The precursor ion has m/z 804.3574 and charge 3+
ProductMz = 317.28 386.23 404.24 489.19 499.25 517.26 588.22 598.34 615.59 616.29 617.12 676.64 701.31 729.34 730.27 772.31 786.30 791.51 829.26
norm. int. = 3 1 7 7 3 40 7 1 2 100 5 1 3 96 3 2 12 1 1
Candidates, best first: {"[+229.1629]-DRDYDDIDDDDPFNPQAR": "60%"}
Observed mass: 2410.050 Da
Fragment annotation:
616.29 b3
617.12 b3 M+1
317.28 a1

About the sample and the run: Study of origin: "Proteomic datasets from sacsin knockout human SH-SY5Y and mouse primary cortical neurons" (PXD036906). The sample is from Mus musculus. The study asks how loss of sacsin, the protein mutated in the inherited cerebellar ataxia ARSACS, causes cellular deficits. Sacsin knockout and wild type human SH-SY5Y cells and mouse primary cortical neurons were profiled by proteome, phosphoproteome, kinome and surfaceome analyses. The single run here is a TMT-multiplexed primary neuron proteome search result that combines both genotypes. The proteins were cleaved with trypsin. Fragmentation used: CID. MS2 resolution: low (0.5 m/z tolerance).